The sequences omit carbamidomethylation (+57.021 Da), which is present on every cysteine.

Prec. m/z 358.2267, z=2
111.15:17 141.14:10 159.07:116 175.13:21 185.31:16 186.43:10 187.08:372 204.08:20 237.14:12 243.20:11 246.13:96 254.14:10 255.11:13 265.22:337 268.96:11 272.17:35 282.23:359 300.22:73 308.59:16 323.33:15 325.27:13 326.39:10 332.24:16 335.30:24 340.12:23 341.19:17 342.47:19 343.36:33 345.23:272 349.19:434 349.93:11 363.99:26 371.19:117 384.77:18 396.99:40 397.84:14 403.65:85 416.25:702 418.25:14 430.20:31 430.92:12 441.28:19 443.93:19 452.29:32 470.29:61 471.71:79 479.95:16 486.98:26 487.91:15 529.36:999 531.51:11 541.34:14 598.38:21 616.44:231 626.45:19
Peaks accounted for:
ion	m/z
y1	175.13
y2	246.13
y3	345.23
y4	416.25
y5	529.36
y5++	265.22
y6	616.44
b2	187.08
b3	300.22
b4	371.19
b5	470.29
y6-H2O	598.38
b3-H2O	282.23
b5-H2O	452.29
a2	159.07
a3	272.17
p-H2O++	349.19
Suggested sequence: VSIAVAR [0.99]
Elemental formula: C31H58N10O9
Theoretical neutral mass: 714.4388 Da
Error: +0.0 ppm
Share of listed intensity explained: 84%
Backbone bonds with an ion: 6 of 6
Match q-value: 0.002
Taxon: Staphylococcus aureus
Measured neutral mass: 714.439 Da
Stretches of unproven order: none

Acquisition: Source organism: Staphylococcus aureus subsp. aureus str. Newman. Recorded for this sample: strain: Newman; material: cells; medium: chemically defined medium without methionine; treatment: methionine addition after methionine deprivation; dose: 10 mM methionine; time: 240 min after methionine addition; method: Orbitrap Elite, label-free. Enzyme used for proteolysis: trypsin. Fragmentation: CID. Low-resolution MS/MS; allow 0.5 m/z on fragment masses.